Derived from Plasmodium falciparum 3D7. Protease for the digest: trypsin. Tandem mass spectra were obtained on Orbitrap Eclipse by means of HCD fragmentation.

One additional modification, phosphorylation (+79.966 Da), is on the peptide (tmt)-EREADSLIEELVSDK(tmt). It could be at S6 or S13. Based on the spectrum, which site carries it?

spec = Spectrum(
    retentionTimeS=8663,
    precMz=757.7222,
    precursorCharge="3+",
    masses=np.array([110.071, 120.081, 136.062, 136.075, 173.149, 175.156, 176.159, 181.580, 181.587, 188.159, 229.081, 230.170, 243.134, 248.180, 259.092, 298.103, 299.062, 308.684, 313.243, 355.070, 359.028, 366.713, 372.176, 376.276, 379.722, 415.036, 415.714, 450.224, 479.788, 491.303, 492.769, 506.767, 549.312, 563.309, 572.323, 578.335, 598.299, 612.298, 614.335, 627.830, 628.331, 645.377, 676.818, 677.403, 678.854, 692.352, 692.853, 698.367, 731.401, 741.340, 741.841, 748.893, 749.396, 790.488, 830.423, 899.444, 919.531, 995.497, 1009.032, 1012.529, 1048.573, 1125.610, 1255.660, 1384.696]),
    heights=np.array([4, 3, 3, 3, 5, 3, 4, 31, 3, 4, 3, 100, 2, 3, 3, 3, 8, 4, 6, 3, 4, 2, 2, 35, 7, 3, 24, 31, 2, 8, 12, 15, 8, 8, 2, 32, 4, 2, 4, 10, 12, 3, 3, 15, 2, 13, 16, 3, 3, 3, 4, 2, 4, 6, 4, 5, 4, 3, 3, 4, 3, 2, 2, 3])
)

S6 fits y3 at 578.335, y4 at 677.403 and y5 at 790.488; the alternative, S13, fails to. Site = S6; peptide = (tmt)-EREADS(ph)LIEELVSDK(tmt).

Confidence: 99%
Fragment annotation: 376.276 y1; 491.303 y2; 578.335 y3; 677.403 y4; 790.488 y5; 919.531 y6; 1048.573 y7; 830.423 b5; 415.714 b5(2+); 612.298 b8(2+); 676.818 b9(2+); 741.340 b10(2+); 572.323 y8-H2O(2+); 698.367 b4-NH3; 899.444 b6-H3PO4; 450.224 b6-H3PO4(2+); 1012.529 b7-H3PO4; 506.767 b7-H3PO4(2+); 1125.610 b8-H3PO4; 563.309 b8-H3PO4(2+); 627.830 b9-H3PO4(2+); 692.352 b10-H3PO4(2+); 748.893 b11-H3PO4(2+); 243.134 internal IE; 259.092 internal EE; 372.176 internal IEE; 230.170 intact tag; 628.331 b9-H3PO4(2+) isotope; 692.853 b10-H3PO4(2+) isotope; 741.841 b10(2+) isotope; 749.396 b11-H3PO4(2+) isotope